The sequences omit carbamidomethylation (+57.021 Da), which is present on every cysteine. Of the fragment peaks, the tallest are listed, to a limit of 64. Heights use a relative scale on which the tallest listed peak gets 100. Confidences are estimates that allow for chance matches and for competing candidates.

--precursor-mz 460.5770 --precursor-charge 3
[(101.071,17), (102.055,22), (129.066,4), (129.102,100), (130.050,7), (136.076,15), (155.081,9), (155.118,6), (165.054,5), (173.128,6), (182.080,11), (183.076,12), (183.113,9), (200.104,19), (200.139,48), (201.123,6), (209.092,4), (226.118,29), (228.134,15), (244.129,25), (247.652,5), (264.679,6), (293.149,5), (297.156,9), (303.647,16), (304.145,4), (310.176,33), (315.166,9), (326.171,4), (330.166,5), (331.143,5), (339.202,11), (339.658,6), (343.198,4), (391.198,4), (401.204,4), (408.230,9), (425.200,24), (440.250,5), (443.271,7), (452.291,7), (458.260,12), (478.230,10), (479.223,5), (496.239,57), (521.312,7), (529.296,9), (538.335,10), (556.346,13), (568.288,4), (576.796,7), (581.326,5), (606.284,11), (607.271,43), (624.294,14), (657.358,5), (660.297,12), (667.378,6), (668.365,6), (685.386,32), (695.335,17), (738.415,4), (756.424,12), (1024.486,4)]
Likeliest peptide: NLKSLEAQADKY
Match probability: 99%
Calculated monoisotopic mass: 1378.7092 Da | Share of listed intensity explained: 67% | Protein match: Tropomyosin beta chain (TPM2, P07951) | Specificity: one end was not made by the enzyme
Annotation:
[(101.071,17) <imm Q>, (102.055,22) <imm E>, (129.066,4) <?>, (129.102,100) <?>, (130.050,7) <?>, (136.076,15) <imm Y>, (155.081,9) <?>, (155.118,6) <?>, (165.054,5) <?>, (173.128,6) <int. SL-CO>, (182.080,11) <y_1>, (183.076,12) <?>, (183.113,9) <int. SL-H2O>, (200.104,19) <int. AQ>, (200.139,48) <a_2>, (201.123,6) <int. SL>, (209.092,4) <?>, (226.118,29) <?>, (228.134,15) <b_2>, (244.129,25) <int. DK>, (247.652,5) <?>, (264.679,6) <?>, (293.149,5) <y_2-NH3>, (297.156,9) <?>, (303.647,16) <y_5-H2O++>, (304.145,4) <?>, (310.176,33) <y_2>, (315.166,9) <int. ADK>, (326.171,4) <?>, (330.166,5) <int. SLE>, (331.143,5) <?>, (339.202,11) <b_3-NH3>, (339.658,6) <y_6-NH3++>, (343.198,4) <b_6++>, (391.198,4) <?>, (401.204,4) <int. SLEA>, (408.230,9) <?>, (425.200,24) <y_3>, (440.250,5) <?>, (443.271,7) <?>, (452.291,7) <?>, (458.260,12) <int. KSLE>, (478.230,10) <y_4-H2O>, (479.223,5) <?>, (496.239,57) <y_4>, (521.312,7) <?>, (529.296,9) <?>, (538.335,10) <b_5-H2O>, (556.346,13) <b_5>, (568.288,4) <y_10-NH3++>, (576.796,7) <y_10++>, (581.326,5) <?>, (606.284,11) <y_5-H2O>, (607.271,43) <y_5-NH3>, (624.294,14) <y_5>, (657.358,5) <?>, (660.297,12) <?>, (667.378,6) <b_6-H2O>, (668.365,6) <b_6-NH3>, (685.386,32) <b_6>, (695.335,17) <y_6>, (738.415,4) <b_7-H2O>, (756.424,12) <b_7>, (1024.486,4) <y_9>]

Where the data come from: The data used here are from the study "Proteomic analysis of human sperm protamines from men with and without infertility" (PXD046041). Source organism: Homo sapiens. Sample conditions: material: sperm; extract: acid-extracted protamines, gel bands of protamine 1 and 2. The sample was digested using chymotrypsin. Instrument = Orbitrap Fusion Lumos.